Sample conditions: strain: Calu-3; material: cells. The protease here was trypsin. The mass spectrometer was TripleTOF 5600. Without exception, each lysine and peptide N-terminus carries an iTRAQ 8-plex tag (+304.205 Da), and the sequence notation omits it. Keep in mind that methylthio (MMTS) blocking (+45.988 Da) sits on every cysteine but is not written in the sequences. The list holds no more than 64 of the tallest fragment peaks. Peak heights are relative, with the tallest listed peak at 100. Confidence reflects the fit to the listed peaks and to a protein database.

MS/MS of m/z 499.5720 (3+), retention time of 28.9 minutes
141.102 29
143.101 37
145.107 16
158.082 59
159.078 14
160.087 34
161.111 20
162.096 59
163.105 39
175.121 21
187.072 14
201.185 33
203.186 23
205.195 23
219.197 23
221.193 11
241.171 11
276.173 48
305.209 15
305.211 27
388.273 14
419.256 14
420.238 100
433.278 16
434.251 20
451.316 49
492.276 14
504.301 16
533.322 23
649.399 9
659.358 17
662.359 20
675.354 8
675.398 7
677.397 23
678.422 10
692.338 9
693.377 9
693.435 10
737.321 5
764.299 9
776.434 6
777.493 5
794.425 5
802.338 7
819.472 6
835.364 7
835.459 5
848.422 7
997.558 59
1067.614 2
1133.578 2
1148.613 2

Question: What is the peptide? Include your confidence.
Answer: DLEADEEDTR (98%)

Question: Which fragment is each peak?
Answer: 175.121 y1 | 305.211 tag ion | 420.238 b1 | 533.322 b2 | 662.359 b3 | 764.299 y6 | 848.422 b5